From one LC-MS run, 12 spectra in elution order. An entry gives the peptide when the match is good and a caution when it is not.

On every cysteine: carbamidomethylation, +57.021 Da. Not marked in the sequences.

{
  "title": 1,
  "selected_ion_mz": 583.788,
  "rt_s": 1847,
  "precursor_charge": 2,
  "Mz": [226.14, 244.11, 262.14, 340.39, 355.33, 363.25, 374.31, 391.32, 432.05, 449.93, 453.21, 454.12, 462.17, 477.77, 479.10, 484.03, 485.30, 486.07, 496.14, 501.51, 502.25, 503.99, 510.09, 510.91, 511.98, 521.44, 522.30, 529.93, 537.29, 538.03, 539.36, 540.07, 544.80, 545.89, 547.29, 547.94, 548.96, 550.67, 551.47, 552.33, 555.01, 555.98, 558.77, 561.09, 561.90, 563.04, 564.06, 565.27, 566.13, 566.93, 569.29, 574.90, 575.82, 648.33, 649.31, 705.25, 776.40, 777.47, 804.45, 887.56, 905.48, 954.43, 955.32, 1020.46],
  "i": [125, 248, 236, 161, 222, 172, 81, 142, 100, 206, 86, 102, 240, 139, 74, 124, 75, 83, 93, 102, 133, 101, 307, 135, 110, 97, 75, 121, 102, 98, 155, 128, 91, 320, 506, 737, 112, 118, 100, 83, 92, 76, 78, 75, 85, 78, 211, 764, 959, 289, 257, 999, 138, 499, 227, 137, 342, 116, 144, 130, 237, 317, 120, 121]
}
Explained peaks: 363.25 = y3, 462.17 = y4, 648.33 = y6, 776.40 = y7, 905.48 = y8, 453.21 = y8++, 262.14 = b2, 391.32 = b3, 705.25 = b6, 804.45 = b7, 1020.46 = b9, 244.11 = b2-H2O, 502.25 = b4-NH3, 574.90 = prec-H2O++, 649.31 = y6 M+1, 777.47 = y7 M+1
Possible sequences: {"FNEKGEVSEK": 0.98}

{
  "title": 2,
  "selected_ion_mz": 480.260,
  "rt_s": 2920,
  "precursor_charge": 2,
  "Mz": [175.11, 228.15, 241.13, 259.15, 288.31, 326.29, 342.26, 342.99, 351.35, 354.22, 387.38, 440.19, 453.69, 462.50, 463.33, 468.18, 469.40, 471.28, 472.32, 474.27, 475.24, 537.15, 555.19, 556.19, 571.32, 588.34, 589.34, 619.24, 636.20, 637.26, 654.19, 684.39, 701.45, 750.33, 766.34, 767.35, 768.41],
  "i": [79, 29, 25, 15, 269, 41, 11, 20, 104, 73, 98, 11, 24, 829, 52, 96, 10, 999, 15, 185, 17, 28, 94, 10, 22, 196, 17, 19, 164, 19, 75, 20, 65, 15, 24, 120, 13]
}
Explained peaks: 175.11 = y1, 288.31 = y2, 387.38 = y3, 474.27 = y4, 588.34 = y5, 701.45 = y6, 351.35 = y6++, 259.15 = b2, 571.32 = y5-NH3, 684.39 = y6-NH3, 241.13 = b2-H2O, 354.22 = b3-H2O, 468.18 = b4-H2O, 555.19 = b5-H2O, 654.19 = b6-H2O, 767.35 = b7-H2O, 471.28 = prec-H2O++, 475.24 = y4 M+1, 589.34 = y5 M+1
Possible sequences: {"EEINSVLR": 0.98}

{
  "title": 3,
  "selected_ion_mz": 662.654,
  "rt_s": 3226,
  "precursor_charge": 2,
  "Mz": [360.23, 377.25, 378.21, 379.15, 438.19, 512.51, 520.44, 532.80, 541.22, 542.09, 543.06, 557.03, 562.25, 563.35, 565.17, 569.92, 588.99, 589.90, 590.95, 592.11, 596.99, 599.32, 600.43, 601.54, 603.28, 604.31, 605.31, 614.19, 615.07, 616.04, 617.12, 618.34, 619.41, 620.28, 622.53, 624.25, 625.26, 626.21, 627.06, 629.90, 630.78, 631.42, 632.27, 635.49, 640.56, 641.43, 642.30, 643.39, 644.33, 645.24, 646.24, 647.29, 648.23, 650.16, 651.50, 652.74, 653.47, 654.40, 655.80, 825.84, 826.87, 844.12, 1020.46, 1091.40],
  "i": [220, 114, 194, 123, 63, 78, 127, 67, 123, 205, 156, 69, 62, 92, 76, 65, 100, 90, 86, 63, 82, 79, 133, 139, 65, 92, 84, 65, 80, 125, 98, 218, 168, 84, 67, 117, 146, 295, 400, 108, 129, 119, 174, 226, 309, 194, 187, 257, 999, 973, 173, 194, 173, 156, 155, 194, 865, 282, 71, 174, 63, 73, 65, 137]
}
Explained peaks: no ion series assigned
Possible sequences: no reliable match

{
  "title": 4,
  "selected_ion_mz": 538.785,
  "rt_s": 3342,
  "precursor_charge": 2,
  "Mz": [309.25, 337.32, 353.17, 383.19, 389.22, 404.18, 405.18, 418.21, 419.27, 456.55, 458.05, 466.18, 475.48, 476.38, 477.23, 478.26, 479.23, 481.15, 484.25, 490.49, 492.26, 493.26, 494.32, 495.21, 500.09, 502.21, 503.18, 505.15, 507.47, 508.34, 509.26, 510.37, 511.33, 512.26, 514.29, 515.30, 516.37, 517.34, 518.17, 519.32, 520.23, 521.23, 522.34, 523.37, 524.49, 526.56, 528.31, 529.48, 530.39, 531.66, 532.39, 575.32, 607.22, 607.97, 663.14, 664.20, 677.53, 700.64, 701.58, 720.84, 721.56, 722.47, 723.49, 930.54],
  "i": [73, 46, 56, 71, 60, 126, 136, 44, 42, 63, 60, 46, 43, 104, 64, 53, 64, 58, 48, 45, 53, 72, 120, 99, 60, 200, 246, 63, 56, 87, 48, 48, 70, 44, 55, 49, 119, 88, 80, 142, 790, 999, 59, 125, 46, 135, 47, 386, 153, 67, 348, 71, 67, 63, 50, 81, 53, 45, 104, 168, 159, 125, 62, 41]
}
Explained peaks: no ion series assigned
Possible sequences: unknown

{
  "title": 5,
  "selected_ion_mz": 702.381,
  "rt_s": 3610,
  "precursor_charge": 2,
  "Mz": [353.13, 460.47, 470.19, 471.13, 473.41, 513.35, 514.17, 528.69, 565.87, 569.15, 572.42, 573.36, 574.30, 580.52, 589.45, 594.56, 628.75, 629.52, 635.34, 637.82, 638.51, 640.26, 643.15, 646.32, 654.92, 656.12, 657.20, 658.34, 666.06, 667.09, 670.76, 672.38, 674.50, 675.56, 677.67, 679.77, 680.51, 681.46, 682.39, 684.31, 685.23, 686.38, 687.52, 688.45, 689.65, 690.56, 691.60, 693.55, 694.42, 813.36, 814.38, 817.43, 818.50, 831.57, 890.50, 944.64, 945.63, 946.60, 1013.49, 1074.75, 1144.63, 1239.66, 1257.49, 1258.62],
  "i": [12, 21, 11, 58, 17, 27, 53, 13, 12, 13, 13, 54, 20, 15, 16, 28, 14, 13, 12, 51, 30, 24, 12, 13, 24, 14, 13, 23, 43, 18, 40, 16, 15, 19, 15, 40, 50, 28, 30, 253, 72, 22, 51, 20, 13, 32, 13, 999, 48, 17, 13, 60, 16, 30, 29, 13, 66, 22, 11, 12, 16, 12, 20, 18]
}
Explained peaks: 460.47 = y4, 573.36 = y5, 817.43 = y7, 945.63 = y8, 594.56 = y10++, 637.82 = y11++, 831.57 = b7, 693.55 = prec-H2O++, 574.30 = y5 M+1, 818.50 = y7 M+1, 946.60 = y8 M+1
Possible sequences: {"ESLEKEDISLIK": 0.90}

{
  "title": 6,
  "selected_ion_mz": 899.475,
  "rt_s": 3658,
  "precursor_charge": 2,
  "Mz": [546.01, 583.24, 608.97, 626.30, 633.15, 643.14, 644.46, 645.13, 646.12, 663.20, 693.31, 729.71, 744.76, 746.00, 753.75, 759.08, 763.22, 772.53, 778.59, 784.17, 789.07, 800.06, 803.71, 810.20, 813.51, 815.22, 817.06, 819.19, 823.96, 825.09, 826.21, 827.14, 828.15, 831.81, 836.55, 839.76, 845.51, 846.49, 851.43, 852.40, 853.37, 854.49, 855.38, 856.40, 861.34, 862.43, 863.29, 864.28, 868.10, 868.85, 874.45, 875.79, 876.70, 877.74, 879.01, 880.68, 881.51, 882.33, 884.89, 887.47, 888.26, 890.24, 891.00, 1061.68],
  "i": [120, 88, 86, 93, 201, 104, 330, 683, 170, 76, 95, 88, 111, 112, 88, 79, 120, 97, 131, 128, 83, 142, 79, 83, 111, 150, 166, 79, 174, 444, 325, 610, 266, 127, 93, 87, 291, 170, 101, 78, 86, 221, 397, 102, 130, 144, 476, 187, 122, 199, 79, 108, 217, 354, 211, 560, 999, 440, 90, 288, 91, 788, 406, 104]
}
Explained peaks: no ion series assigned
Possible sequences: unidentified

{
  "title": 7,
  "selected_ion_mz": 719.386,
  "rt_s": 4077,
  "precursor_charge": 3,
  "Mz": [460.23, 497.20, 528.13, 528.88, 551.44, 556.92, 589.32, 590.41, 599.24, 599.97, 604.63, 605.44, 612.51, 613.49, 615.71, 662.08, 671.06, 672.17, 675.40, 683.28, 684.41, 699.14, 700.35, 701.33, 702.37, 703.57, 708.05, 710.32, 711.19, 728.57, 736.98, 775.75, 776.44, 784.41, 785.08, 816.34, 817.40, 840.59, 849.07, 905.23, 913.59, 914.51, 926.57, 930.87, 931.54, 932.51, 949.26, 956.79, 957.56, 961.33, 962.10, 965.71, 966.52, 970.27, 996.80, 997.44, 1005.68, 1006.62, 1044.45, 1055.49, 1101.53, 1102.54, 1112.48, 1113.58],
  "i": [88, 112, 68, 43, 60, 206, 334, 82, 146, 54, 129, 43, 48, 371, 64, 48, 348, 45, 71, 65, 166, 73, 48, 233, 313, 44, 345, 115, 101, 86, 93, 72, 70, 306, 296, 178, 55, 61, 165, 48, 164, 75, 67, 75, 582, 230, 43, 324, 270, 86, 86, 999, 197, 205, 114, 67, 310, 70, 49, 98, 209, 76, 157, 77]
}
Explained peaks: 460.23 = y4, 589.32 = y5, 702.37 = y6, 816.34 = y7, 931.54 = y8, 1044.45 = y9, 1101.53 = y10, 551.44 = y10++, 615.71 = y11++, 736.98 = y13++, 965.71 = y17++, 684.41 = b6, 926.57 = b8, 1055.49 = b9, 1112.48 = b10, 556.92 = b10++, 613.49 = b11++, 671.06 = b12++, 784.41 = b14++, 913.59 = b16++, 970.27 = b17++, 1005.68 = b18++, 849.07 = b15++ or y15-H2O++, 590.41 = y5 M+1, 817.40 = y7 M+1, 932.51 = y8 M+1, 1102.54 = y10 M+1, 1113.58 = b10 M+1
Possible sequences: {"IISKIENQEGIDNIEEIAK": 0.99}

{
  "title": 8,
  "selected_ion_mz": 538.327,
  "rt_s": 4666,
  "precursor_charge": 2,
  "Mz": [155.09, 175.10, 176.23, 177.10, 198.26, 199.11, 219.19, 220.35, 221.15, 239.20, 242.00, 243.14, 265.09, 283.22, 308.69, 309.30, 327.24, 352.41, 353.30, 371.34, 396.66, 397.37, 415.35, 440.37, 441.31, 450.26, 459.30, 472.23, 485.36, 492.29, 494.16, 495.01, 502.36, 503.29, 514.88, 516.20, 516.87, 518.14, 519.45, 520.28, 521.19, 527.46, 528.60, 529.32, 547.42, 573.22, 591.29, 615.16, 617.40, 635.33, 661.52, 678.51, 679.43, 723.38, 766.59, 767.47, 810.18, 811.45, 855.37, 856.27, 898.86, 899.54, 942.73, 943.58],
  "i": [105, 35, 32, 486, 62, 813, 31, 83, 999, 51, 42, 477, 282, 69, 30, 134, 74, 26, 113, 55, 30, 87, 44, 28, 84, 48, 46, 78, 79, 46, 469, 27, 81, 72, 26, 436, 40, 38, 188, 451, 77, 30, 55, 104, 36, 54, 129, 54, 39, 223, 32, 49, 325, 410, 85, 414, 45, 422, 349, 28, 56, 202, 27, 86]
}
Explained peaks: no ion series assigned
Possible sequences: none found

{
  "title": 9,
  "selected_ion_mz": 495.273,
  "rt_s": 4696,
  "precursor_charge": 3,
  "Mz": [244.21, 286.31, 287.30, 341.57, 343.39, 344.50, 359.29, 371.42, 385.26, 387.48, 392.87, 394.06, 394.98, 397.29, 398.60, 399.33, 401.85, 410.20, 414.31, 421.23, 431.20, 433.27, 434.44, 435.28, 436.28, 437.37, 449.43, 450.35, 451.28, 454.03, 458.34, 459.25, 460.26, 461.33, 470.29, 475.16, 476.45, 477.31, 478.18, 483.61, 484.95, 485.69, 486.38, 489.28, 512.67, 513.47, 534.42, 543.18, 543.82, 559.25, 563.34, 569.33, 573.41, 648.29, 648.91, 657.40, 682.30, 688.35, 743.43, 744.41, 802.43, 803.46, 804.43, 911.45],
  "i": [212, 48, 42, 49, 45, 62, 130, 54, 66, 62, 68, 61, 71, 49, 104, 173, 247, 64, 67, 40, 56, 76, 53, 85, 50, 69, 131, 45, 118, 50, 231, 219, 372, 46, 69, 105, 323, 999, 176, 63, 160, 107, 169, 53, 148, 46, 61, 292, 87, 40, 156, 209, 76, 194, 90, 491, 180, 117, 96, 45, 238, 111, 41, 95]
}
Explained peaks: 244.21 = y2, 359.29 = y3, 460.26 = y4, 573.41 = y5, 688.35 = y6, 802.43 = y7, 401.85 = y7++, 458.34 = y8++, 543.18 = y10++, 657.40 = y12++, 286.31 = b3, 399.33 = b4, 569.33 = b6, 682.30 = b7, 911.45 = b9, 512.67 = b10++, 563.34 = b11++, 449.43 = y8-H2O++, 484.95 = y9-H2O++, 470.29 = a5, 461.33 = y4 M+1, 803.46 = y7 M+1
Possible sequences: {"GIDIVAINDLTDPK": 0.99}

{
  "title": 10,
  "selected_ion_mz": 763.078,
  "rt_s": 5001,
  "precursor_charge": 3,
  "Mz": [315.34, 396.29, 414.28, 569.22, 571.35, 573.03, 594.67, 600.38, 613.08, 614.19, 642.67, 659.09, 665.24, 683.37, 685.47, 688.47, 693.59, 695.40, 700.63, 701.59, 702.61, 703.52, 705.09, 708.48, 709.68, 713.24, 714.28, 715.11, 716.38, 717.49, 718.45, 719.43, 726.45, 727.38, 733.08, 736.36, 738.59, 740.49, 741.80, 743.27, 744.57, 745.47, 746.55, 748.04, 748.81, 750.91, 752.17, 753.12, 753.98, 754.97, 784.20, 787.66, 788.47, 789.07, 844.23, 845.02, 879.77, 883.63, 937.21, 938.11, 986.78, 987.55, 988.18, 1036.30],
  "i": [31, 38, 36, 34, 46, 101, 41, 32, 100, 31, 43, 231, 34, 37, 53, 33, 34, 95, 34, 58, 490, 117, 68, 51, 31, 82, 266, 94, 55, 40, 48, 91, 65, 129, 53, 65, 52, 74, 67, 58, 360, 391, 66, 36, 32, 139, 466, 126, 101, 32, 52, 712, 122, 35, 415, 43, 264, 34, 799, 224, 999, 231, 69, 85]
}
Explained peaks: no ion series assigned
Possible sequences: not identified

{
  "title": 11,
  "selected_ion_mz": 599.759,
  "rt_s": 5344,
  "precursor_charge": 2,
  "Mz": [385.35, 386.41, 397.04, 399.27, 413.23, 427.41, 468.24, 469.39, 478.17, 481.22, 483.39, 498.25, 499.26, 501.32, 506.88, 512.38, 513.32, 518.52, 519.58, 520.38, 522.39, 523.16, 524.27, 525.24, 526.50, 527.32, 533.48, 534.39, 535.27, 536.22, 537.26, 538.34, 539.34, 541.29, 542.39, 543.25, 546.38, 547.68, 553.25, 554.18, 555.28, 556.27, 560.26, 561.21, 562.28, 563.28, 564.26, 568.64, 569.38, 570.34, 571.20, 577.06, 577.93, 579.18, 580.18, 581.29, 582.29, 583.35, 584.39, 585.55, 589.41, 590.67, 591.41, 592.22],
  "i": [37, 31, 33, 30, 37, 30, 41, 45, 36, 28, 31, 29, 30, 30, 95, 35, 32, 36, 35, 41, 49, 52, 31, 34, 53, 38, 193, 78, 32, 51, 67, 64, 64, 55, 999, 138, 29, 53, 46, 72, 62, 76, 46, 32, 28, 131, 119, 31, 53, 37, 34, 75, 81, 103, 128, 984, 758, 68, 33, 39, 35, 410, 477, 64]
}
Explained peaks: no ion series assigned
Possible sequences: no reliable match

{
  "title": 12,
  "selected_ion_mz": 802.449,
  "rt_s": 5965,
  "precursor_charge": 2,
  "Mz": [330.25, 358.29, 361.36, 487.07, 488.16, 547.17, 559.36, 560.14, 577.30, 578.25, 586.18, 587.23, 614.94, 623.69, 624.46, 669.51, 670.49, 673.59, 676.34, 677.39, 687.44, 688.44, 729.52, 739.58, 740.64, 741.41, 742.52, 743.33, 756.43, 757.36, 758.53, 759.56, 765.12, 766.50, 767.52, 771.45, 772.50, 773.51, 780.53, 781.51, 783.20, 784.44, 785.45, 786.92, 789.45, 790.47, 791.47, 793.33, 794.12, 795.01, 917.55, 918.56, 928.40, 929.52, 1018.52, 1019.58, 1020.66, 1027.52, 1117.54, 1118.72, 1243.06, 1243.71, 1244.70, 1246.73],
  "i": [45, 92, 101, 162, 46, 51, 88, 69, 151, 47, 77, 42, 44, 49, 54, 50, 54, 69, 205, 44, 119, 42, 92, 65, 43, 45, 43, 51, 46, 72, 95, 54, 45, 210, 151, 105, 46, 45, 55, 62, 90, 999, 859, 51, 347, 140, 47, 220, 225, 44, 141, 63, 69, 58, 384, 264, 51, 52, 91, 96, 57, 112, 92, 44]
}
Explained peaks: no ion series assigned
Possible sequences: no peptide assigned

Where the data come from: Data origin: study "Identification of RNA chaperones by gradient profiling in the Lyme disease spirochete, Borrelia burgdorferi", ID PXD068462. The sample was sourced from Borreliella burgdorferi. Sample details: run type: fraction series; strain: B31-5A4; material: cell lysate; medium: BSK-II medium; extract: glycerol gradient 10-40% fraction; fraction: fraction 4. Proteins were proteolysed with trypsin. Instrument: LTQ Orbitrap Velos, CID. The fragment scans are low resolution (about ±0.5 m/z).